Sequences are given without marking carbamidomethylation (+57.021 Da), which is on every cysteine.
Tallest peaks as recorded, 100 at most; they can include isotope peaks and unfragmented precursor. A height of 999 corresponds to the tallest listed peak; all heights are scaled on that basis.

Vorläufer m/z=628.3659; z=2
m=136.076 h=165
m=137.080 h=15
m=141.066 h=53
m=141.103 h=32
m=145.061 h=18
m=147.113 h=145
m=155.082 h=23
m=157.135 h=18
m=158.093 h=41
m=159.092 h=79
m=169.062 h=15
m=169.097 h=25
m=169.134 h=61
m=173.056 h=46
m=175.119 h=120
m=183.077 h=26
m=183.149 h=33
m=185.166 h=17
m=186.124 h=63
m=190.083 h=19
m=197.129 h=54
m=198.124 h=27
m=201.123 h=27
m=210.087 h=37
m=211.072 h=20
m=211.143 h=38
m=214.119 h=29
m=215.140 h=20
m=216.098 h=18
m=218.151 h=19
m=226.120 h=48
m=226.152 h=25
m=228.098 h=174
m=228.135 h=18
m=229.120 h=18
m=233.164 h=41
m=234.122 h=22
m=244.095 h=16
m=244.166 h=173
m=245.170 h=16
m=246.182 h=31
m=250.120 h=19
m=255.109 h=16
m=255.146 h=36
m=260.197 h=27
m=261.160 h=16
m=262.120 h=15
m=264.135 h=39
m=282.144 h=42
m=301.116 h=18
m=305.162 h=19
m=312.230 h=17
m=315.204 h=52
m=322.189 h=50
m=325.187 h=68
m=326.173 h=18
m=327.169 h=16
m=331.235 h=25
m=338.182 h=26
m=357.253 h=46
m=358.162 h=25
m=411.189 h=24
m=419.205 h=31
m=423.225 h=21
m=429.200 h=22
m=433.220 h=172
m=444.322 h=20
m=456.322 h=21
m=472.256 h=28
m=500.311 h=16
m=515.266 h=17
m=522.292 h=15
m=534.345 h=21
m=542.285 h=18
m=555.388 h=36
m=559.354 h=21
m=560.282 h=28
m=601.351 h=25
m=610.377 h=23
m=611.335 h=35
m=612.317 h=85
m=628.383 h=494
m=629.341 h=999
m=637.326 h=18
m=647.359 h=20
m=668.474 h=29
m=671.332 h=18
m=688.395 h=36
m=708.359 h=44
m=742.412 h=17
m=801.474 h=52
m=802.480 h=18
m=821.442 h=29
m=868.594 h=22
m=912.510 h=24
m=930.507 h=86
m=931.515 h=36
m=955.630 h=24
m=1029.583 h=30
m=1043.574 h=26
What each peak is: {"147.113": "y1", "244.166": "y2", "357.253": "y3", "456.322": "y4", "555.388": "y5", "668.474": "y6", "868.594": "y8", "955.630": "y9", "173.056": "b2", "301.116": "b3", "145.061": "a2", "245.170": "y2 iso1"}
Possible sequences:
* GDQSSLIVVLPK [0.99]
Mods: none | Molecular formula: C56H98N14O18 | Explained intensity: 12% | Cleavages seen: 9 of 11 | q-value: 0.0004

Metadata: Source species: Bombyx mori. Experimental condition: material: whole animal; time: egg, freshly laid (white); stage: egg. Digest: trypsin. Instrument: Orbitrap Exploris 480; fragmentation: HCD.